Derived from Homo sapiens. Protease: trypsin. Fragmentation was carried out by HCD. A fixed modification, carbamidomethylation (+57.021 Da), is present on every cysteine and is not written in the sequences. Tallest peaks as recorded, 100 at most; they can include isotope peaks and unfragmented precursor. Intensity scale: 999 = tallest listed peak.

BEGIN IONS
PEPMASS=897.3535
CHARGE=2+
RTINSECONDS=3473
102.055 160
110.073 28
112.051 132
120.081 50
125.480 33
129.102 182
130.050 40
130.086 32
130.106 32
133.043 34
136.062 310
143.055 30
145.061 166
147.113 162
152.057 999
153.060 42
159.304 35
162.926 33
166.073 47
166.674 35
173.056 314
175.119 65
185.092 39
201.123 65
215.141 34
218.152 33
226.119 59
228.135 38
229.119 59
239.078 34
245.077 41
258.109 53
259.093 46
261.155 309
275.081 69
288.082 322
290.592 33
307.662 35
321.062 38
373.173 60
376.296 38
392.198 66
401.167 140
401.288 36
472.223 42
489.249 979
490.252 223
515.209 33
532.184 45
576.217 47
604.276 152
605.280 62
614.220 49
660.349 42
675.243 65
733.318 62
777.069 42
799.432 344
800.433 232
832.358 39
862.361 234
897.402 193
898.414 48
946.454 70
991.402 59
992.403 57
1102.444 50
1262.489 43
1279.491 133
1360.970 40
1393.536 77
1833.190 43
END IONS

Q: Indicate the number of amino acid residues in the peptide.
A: The peptide has 14 residues.

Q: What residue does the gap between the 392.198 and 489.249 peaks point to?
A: Measured gap 97.051 versus residue mass 97.053: a match to proline (P).

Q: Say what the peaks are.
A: 102.055 is imm(E), 129.102 is y1-H2O, 130.086 is y1-NH3, 130.106 is y1-H2O isotope, 133.043 is imm(C(cam)), 145.061 is a1, 147.113 is y1, 173.056 is b1, 201.123 is internal DL-CO, 228.135 is internal LN, 229.119 is internal DL, 245.077 is internal ED, 258.109 is internal QE, 259.093 is internal EE, 261.155 is y2, 275.081 is internal NC, 288.082 is b2, 373.173 is a3, 392.198 is y3, 401.167 is b3, 472.223 is y4-NH3, 489.249 is y4, 490.252 is y4 isotope, 515.209 is b4, 532.184 is internal NCQE, 604.276 is y5, 605.280 is y5 isotope, 675.243 is b5, 733.318 is y6, 862.361 is y7, 991.402 is y8, 992.403 is y8 isotope, 1102.444 is y9-NH3, 1279.491 is y10, 1393.536 is y11

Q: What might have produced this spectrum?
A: [Carbamyl]-EDLNCQEEEDPMNK (0.99)

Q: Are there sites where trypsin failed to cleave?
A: None present.

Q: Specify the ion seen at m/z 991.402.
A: For m/z 991.402, the assignment is y8: the last 8 residues (EEEDPMNK), charge 1+.

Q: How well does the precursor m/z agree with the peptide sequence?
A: Calc. m/z 897.3513, error +2.5 ppm.